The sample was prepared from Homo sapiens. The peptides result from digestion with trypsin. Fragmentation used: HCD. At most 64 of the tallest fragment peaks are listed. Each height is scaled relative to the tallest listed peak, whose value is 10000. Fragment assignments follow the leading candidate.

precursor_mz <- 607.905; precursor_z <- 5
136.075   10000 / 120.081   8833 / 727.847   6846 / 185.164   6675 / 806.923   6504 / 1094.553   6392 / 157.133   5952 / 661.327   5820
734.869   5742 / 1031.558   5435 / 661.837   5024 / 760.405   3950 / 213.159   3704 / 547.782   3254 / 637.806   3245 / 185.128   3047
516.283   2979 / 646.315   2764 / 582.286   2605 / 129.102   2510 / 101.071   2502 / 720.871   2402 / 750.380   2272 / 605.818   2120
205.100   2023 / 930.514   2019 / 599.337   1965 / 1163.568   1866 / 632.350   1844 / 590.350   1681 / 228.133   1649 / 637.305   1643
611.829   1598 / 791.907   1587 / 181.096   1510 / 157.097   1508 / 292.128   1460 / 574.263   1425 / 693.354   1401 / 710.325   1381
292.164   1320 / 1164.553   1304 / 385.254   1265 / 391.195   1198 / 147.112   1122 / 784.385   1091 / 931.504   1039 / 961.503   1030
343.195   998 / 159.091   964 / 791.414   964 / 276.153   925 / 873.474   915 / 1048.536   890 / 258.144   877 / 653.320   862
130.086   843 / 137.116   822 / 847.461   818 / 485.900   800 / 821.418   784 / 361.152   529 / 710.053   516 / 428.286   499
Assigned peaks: imm Q at 101.071, imm F at 120.081, y1-H2O at 129.102, y1-NH3 at 130.086, imm Y at 136.075, y1 at 147.112, imm W at 159.091, a2 at 205.100, y2-H2O at 258.144, y2 at 276.153, internal YQ at 292.128, b3 at 361.152, b5 at 574.263, y10++ at 582.286, y5 at 590.350, y11-H2O++ at 637.305, y11-NH3++ at 637.806, y11++ at 646.315, b12++ at 661.327, y12++ at 727.847, b13++ at 734.869, y13++ at 784.385, b14++ at 791.414, y21+++ at 821.418, y7 at 847.461, y8 at 961.503, y9 at 1048.536, y10 at 1163.568
Top hit: TMQNVKHPVTGQFLYQDSNWASKVEK - firm
Modifications: none
Explained intensity: 45%
Backbone bonds with an ion: 13 of 25
Organism: Homo sapiens
Neutral mass: 3034.489 Da